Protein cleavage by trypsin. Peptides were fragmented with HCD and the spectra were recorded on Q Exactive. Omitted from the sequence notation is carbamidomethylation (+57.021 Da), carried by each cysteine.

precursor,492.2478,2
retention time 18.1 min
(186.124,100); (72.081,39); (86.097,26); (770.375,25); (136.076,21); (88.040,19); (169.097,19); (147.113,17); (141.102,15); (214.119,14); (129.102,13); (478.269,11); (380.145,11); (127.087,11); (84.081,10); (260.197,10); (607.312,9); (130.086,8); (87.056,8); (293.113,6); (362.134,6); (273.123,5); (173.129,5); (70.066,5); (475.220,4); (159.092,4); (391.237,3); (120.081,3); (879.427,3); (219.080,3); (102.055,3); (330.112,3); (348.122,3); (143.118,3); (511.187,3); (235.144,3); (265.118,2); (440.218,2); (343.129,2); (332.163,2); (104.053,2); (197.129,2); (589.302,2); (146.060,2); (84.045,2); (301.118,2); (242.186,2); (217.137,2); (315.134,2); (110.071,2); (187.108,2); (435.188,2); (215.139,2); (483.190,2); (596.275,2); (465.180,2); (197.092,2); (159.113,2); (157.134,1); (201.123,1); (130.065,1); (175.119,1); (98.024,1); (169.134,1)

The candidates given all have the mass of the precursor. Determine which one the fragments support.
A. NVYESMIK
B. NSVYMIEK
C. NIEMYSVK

Candidate A: NVYESMIK. How many b and y ions match? 7 for A, 1 for B and 1 for C.

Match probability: 99%
Labelled peaks: 186.124 (a2) | 72.081 (immonium V) | 86.097 (immonium L/I) | 770.375 (y6) | 136.076 (immonium Y) | 147.113 (y1) | 214.119 (b2) | 129.102 (y1-18) | 478.269 (y4) | 380.145 (YES internal) | 84.081 (immonium K-17) | 260.197 (y2) | 607.312 (y5) | 130.086 (y1-17) | 87.056 (a1) | 293.113 (YE internal) | 362.134 (YES-18 internal) | 391.237 (y3) | 219.080 (SM internal) | 102.055 (immonium E) | 330.112 (ESM-18 internal) | 348.122 (ESM internal) | 511.187 (YESM internal) | 265.118 (YE-28 internal) | 332.163 (SMI internal) | 104.053 (immonium M) | 589.302 (y5-18) | 84.045 (immonium E-18) | 242.186 (y2-18) | 197.092 (b2-17)